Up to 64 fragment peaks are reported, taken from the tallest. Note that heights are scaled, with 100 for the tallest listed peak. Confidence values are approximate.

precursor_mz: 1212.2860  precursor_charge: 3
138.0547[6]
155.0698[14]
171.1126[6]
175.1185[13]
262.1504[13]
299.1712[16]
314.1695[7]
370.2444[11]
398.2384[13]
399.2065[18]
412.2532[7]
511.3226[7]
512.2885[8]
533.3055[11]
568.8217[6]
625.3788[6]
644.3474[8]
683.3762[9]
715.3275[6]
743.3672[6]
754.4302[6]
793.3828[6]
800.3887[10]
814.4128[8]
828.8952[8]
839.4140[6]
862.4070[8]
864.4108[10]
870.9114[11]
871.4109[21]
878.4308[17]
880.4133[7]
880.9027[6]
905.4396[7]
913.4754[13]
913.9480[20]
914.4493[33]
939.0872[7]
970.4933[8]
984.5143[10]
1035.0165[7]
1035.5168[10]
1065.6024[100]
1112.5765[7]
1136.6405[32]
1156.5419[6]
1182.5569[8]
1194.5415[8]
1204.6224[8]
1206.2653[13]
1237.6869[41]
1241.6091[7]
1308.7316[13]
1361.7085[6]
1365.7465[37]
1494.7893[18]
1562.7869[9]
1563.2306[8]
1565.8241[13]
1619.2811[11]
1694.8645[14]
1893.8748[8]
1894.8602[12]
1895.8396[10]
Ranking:
* VAAGVLC(+57.02)ELAQDKEAAEAIEAEGATAPLTELLHSR picked at isotope +1 | high
Share of listed intensity explained: 69%; Cleavages seen: 23 of 34; Species: Homo sapiens
Ions assigned:
138.0547[6] = unassigned
155.0698[14] = unassigned
171.1126[6] = b2
175.1185[13] = y1
262.1504[13] = y2
299.1712[16] = b4
314.1695[7] = int(ELA)
370.2444[11] = a5
398.2384[13] = b5
399.2065[18] = y3
412.2532[7] = unassigned
511.3226[7] = b6
512.2885[8] = y4
533.3055[11] = y9++
568.8217[6] = y10++
625.3788[6] = y5
644.3474[8] = unassigned
683.3762[9] = y13++
715.3275[6] = unassigned
743.3672[6] = unassigned
754.4302[6] = unassigned
793.3828[6] = unassigned
800.3887[10] = b8
814.4128[8] = unassigned
828.8952[8] = unassigned
839.4140[6] = unassigned
862.4070[8] = unassigned
864.4108[10] = unassigned
870.9114[11] = unassigned
871.4109[21] = unassigned
878.4308[17] = b17++
880.4133[7] = unassigned
880.9027[6] = unassigned
905.4396[7] = b18-NH3++
913.4754[13] = b9
913.9480[20] = b18++
914.4493[33] = b18++ 13C
939.0872[7] = unassigned
970.4933[8] = b19++
984.5143[10] = b10
1035.0165[7] = b20++
1035.5168[10] = b20++ 13C
1065.6024[100] = y9
1112.5765[7] = b11
1136.6405[32] = y10
1156.5419[6] = unassigned
1182.5569[8] = unassigned
1194.5415[8] = unassigned
1204.6224[8] = unassigned
1206.2653[13] = prec-NH3+++
1237.6869[41] = y11
1241.6091[7] = unassigned
1308.7316[13] = y12
1361.7085[6] = unassigned
1365.7465[37] = y13
1494.7893[18] = y14
1562.7869[9] = unassigned
1563.2306[8] = unassigned
1565.8241[13] = y15
1619.2811[11] = unassigned
1694.8645[14] = y16
1893.8748[8] = unassigned
1894.8602[12] = unassigned
1895.8396[10] = unassigned

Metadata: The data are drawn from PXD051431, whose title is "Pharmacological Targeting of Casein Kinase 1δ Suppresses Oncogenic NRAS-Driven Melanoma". Organism(s): Homo sapiens. Sample conditions: material: cells; treatment: bait: FLAG-S-USP46; extract: tandem affinity purification (anti-FLAG then S-protein). For digestion, trypsin was used. Instrument: Q Exactive; fragmentation: HCD.